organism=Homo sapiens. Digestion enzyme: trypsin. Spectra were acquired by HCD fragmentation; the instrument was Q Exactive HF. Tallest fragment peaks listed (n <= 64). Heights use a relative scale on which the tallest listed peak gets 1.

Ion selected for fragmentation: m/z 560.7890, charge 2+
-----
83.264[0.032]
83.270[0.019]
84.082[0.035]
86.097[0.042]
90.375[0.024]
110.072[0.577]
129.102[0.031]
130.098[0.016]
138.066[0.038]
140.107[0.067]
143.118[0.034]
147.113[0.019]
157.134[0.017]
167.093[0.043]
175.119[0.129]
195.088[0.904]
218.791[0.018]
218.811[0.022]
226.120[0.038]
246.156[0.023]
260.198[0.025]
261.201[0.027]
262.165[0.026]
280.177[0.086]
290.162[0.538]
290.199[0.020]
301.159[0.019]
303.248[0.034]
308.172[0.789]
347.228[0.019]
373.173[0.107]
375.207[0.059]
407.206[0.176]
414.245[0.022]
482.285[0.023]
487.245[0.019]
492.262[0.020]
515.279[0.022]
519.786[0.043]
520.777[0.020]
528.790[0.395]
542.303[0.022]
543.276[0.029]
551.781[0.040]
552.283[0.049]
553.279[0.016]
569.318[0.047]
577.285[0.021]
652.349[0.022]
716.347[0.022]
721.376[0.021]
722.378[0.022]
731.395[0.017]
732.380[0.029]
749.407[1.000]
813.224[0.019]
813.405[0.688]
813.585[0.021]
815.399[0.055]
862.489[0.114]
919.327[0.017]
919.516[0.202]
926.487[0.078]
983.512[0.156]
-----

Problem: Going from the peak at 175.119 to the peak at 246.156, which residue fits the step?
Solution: The peaks are 71.037 apart, matching alanine (A) with residue mass 71.037.

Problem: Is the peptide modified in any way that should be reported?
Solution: Yes. Modification(s): oxidation on M5.

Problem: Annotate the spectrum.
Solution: 86.10 immonium L/I, 110.07 immonium H, 167.09 a2, 175.12 y1, 195.09 b2, 246.16 y2, 280.18 a3, 290.16 b3-H2O, 308.17 b3, 375.21 y7-CH4SO^2, 407.21 y7^2, 482.29 y4, 492.26 y9^2, 528.79 p-CH4SO^2, 551.78 p-H2O^2, 552.28 p-H2O^2 M+1, 569.32 y5, 716.35 y6, 749.41 y7-CH4SO, 813.41 y7, 862.49 y8-CH4SO, 919.52 y9-CH4SO, 926.49 y8, 983.51 y9

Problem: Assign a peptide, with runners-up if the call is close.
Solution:
1) HGIPM(+15.99)SHVAR - 0.99

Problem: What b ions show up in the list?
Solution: b2 and b3.

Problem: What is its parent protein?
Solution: Low molecular weight phosphotyrosine protein phosphatase (ACP1, P24666), residues 67 to 76.